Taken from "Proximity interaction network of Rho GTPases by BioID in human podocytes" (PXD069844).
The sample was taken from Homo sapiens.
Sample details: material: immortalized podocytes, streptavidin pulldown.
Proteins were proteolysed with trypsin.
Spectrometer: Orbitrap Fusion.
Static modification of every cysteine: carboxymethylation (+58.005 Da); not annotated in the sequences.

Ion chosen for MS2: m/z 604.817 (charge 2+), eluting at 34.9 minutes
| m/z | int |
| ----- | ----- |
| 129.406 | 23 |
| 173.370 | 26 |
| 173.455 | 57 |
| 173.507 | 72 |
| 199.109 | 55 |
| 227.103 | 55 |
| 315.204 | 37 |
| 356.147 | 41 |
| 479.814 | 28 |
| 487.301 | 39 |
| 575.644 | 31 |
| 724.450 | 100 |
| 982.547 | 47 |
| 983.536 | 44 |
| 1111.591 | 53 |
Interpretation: PEEEPVRGPAK
How sure: very high
Close rivals: none in contention
Matched intensity: 41%; Source protein: Probable ATP-dependent RNA helicase DDX27 (DDX27, Q96GQ7); Location: 697-707; Protein's organism: Homo sapiens; Precursor neutral mass: 1207.619 Da; Specificity: one end was not made by the enzyme; Order not shown by the fragments: P1-E2, P5-G8, P9-K11
Fragment ions: a2 at 199.109; b2 at 227.103; y3 at 315.204; b3 at 356.147; y7 at 724.450